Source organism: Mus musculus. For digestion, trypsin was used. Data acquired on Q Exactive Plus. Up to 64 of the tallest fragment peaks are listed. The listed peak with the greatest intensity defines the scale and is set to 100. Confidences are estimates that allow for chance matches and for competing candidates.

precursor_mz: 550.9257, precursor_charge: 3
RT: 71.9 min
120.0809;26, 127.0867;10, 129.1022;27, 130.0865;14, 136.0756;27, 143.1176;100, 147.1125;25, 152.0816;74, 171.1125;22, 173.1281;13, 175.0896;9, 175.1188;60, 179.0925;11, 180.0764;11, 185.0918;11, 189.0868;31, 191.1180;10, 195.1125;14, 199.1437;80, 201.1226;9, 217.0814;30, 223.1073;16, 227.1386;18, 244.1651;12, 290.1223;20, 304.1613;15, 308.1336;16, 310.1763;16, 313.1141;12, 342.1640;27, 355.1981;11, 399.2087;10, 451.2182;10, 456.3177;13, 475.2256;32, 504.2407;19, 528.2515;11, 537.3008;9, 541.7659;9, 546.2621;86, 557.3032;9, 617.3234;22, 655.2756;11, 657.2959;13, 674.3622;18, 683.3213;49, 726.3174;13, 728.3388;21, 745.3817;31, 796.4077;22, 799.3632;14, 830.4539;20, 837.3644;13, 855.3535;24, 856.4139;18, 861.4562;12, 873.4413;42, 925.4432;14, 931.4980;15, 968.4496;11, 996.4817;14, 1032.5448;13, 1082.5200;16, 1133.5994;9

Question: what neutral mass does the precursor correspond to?
Mass (neutral) 1649.755 Da, computed as (m/z − 1.00728) × 3.

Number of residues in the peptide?
The peptide is 14 residues long.

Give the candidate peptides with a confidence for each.
(ac)-HQAFEAELHANADR
Assignment confidence: 85%
Lower-ranked matches: something unlisted 15%

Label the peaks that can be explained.
120.0809: imm. F
152.0816: a1
175.1188: y1
180.0764: b1
290.1223: b2-H2O
308.1336: b2
342.1640: y6++
475.2256: y4
528.2515: y5-H2O
546.2621: y5
655.2756: b5
683.3213: y6
726.3174: b6
796.4077: y7
855.3535: b7
925.4432: y8
968.4496: b8
996.4817: y9